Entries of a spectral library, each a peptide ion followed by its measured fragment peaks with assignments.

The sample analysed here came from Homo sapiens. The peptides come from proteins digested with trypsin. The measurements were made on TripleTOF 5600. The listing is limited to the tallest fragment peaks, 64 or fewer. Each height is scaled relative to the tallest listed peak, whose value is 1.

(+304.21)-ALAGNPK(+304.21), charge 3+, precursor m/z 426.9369
376.25=1.000 b1
489.33=0.539 b2
548.37=0.471
451.32=0.390 y1
201.18=0.306
548.37=0.230 y2
145.11=0.186
219.19=0.177
617.39=0.154 b4
305.21=0.142 intact tag
143.10=0.133
147.11=0.120
175.12=0.120
560.37=0.114 b3
461.34=0.104 a2
628.36=0.102
141.10=0.097
127.05=0.096
304.23=0.087
203.18=0.086
158.09=0.083
731.45=0.079
404.28=0.068
348.26=0.065 a1
549.32=0.065
191.10=0.065
215.12=0.060
163.11=0.060
139.09=0.058
205.19=0.057
375.25=0.055
221.19=0.053
159.10=0.051
153.11=0.049
161.11=0.045
201.11=0.045
149.12=0.045
709.42=0.044
172.07=0.044 internal-GN
305.16=0.043
157.10=0.043
711.43=0.038
243.11=0.036 internal-AGN
707.41=0.034
165.12=0.032
323.22=0.032
185.13=0.032 internal-LA
532.34=0.032
112.09=0.031
686.41=0.030
160.09=0.030
634.42=0.030
788.53=0.030
223.20=0.027
129.07=0.026
243.16=0.026
450.25=0.025
488.33=0.025
166.10=0.025
713.43=0.023 b5-18
284.18=0.023
418.30=0.023
323.19=0.022 y3-17^2+
170.10=0.021
Reliability: 0.99

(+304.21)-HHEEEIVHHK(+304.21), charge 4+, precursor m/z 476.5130
110.07=1.000 imm. H
451.31=0.211 y1
201.18=0.190
143.10=0.189
203.19=0.155
219.20=0.155
442.26=0.141
156.08=0.122
145.11=0.111
483.73=0.104 b5^2+
966.45=0.100 b5
323.22=0.100
588.38=0.095 y2
951.51=0.078
139.09=0.078
162.09=0.078
414.27=0.078 a1
141.10=0.066
158.08=0.066
163.10=0.066
161.12=0.055
160.09=0.055
205.20=0.055
275.12=0.055
305.22=0.055
442.30=0.045
588.37=0.044
1079.54=0.044 b6
223.21=0.044
276.17=0.044
360.15=0.044
525.21=0.044
589.32=0.044
638.27=0.044
1178.58=0.044
588.41=0.033
540.25=0.033
579.34=0.033 b2
673.39=0.033
737.34=0.028
616.21=0.022
658.33=0.022 b8^2+
658.85=0.022
662.86=0.022 y8^2+
767.43=0.022
796.99=0.022
846.41=0.022
873.47=0.022
893.45=0.022
972.58=0.022
1455.86=0.012
1306.62=0.011
1438.85=0.011
Reliability: 0.95

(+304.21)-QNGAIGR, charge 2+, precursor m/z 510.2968
408.32=1.000
715.38=0.394
321.20=0.303
175.12=0.248 y1
201.18=0.228
587.32=0.180 y6
433.27=0.170 b1
675.37=0.170 b4
875.49=0.148
188.13=0.134
102.08=0.125
145.10=0.124
697.38=0.110
143.10=0.107
698.35=0.103
406.31=0.099
219.19=0.094
160.09=0.089
473.28=0.086 y5
871.47=0.081
873.47=0.081
570.30=0.075 y6-17
232.14=0.072 y2
147.11=0.072
390.31=0.072
604.34=0.072 b3
714.38=0.072
158.09=0.063 y1-17
877.51=0.063
159.10=0.054
163.10=0.054
345.23=0.054 y3
405.27=0.054
788.45=0.054 b5
205.19=0.045
305.20=0.045
855.45=0.045
801.39=0.037
879.50=0.036
569.31=0.036
322.22=0.035
863.46=0.027
874.50=0.027
872.69=0.018
859.48=0.014
698.39=0.011
Reliability: 0.99